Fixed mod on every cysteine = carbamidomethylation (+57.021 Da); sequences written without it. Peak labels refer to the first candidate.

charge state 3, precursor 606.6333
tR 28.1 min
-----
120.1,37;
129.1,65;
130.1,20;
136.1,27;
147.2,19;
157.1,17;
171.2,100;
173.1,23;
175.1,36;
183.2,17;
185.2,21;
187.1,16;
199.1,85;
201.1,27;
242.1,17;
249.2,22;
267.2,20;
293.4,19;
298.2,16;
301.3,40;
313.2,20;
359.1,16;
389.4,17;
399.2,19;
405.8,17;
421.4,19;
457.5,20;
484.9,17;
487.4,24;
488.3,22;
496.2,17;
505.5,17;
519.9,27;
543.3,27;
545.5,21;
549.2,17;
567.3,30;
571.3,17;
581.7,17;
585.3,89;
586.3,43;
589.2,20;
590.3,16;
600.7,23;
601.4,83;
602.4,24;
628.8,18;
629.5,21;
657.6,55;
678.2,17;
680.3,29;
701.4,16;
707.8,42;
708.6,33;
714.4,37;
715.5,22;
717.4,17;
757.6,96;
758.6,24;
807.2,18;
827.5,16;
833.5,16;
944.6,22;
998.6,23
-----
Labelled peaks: {"y1": 175.1, "y3": 359.1, "y5": 585.3, "y5^2+": 293.4, "y7": 833.5, "b2": 267.2, "b5": 567.3, "b6": 680.3, "b7": 827.5, "y1-H2O": 157.1, "b5-H2O": 549.2, "b4 or y9^2+": 496.2, "prec-H2O^3+": 600.7, "Imm-F": 120.1, "y5 M+1": 586.3}
Peptide: EHQTALFSATM(ox)PEAIR
Assignment confidence: confident
Chemical formula: C78H124N22O26S
Calculated monoisotopic mass: 1816.8778 Da
Error: +0.2 ppm
Share of listed intensity explained: 23%
Precursor neutral mass: 1816.878 Da

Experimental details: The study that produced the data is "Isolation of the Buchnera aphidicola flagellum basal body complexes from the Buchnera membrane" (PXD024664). Origin (species): Buchnera aphidicola str. APS (Acyrthosiphon pisum). Recorded for this sample: strain: APS (symbiont of Acyrthosiphon pisum); material: Buchnera cells isolated from pea aphids; host: Acyrthosiphon pisum line LSR1, 4th instar. Enzyme: trypsin. Spectra were acquired on Orbitrap Fusion. Low-resolution MS/MS; allow 0.5 m/z on fragment masses.